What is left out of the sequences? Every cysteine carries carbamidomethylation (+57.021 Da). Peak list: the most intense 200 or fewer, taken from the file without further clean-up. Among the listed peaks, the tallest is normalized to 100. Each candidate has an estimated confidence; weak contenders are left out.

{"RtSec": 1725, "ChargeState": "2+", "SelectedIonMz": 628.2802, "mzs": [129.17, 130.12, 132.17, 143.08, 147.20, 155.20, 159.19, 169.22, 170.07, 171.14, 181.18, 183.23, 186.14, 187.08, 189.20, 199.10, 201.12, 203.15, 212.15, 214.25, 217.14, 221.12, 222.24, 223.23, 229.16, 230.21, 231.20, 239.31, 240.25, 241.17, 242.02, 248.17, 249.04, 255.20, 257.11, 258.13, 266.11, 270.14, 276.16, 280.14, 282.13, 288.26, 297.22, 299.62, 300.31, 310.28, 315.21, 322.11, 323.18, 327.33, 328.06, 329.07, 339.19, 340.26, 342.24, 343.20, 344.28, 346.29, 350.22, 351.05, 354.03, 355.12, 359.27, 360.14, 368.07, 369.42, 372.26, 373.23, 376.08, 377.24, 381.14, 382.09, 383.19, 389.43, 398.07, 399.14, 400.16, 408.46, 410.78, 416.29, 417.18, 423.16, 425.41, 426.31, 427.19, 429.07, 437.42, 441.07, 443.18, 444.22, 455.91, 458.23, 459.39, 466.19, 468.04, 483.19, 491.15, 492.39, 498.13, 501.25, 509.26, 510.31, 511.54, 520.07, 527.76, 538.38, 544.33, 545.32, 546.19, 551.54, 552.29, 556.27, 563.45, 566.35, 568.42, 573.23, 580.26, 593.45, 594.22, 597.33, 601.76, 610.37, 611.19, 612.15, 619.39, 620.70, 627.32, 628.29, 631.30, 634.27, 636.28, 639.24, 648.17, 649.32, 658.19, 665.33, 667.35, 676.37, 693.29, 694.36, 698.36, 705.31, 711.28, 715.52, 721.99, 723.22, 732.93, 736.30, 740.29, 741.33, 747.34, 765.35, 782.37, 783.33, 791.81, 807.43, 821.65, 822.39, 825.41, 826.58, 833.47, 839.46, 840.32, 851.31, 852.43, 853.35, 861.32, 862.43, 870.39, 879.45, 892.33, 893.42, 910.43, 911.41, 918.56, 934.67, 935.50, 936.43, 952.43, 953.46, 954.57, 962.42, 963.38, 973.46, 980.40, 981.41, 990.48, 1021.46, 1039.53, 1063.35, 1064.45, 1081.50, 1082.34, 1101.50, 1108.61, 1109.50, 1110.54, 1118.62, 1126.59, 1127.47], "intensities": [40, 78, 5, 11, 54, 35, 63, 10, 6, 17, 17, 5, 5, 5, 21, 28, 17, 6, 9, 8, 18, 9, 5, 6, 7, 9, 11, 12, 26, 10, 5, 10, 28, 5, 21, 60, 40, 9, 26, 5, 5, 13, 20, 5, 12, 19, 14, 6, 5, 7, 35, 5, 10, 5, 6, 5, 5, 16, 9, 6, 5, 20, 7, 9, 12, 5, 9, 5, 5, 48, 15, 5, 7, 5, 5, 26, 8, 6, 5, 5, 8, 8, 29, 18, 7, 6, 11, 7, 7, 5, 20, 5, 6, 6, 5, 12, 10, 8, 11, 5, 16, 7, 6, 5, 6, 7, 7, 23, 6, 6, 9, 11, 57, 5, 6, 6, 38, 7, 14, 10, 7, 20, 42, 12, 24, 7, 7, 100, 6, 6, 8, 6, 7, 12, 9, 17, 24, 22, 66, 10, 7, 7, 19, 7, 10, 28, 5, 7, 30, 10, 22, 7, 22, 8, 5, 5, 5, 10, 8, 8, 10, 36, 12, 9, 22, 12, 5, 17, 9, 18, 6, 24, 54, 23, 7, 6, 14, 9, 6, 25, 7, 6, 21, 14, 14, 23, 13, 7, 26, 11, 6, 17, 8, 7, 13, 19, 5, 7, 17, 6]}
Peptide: ESEAVEWQQK + a sodium ion in place of a proton (+21.982 Da) (site open)
ID confidence: probable, 90%
Taxon: Homo sapiens
Assigned peaks: [(129.17, "y1-H2O"), (147.20, "y1"), (159.19, "Imm-W"), (189.20, "a2"), (199.10, "b2-H2O"), (217.14, "b2"), (328.06, "b3-H2O"), (399.14, "b4-H2O"), (400.16, "b4-H2O iso1"), (417.18, "b4"), (619.39, "prec-H2O²⁺"), (649.32, "b6-H2O"), (667.35, "b6"), (740.29, "y5"), (741.33, "y5 iso1"), (839.46, "y6"), (840.32, "y6 iso1"), (910.43, "y7"), (911.41, "y7 iso1"), (963.38, "b8-H2O"), (981.41, "b8"), (1039.53, "y8"), (1109.50, "b9"), (1110.54, "b9 iso1"), (1126.59, "y9"), (1127.47, "y9 iso1")]

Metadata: The sample was prepared from Homo sapiens. Experimental condition: run type: fraction series; strain: HCCLM3; material: cultured cells; health: hepatocellular carcinoma; medium: DMEM with 10% fetal bovine serum; extract: whole-cell lysate tryptic peptides, high-pH reversed-phase fractionated; fraction: 1. The peptides come from proteins digested with trypsin. Instrument used: Q Exactive HF. Fragmentation used: HCD. Fragments were measured at unit resolution, so match them within 0.5 m/z.